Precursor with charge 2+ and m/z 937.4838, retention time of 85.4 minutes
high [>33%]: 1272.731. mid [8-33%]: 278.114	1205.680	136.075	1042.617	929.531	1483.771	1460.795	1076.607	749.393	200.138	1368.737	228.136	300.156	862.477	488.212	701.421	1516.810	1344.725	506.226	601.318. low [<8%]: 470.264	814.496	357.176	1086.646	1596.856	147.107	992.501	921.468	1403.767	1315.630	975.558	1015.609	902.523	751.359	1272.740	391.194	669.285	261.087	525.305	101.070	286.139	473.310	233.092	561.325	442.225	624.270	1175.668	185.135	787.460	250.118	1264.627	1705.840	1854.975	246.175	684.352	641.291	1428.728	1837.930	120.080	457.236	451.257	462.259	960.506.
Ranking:
- YNLDYYLDIVEQVVK | 99%
Formula: C88H132N18O27
Calculated monoisotopic mass: 1872.9509 Da
Precursor mass error: +1.1 ppm
Explained intensity: 38%
Bonds covered: 8 of 14
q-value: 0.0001
Order not fixed by the main ion series: Y1-N2, D8-I9, V10-E11, Q12-K15
Assignments:
b2: 278.114
y10: 1205.680
Y immonium: 136.075
y9: 1042.617
y8: 929.531
y12: 1483.771
y11: 1368.737
b4-H2O: 488.212
y6: 701.421
b4: 506.226
internal IVEQ: 470.264
internal VEQ: 357.176
y13: 1596.856
b3: 391.194
b5: 669.285
b2-NH3: 261.087
Q immonium: 101.070
y4: 473.310
a2: 250.118
a5: 641.291

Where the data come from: For digestion, trypsin was used.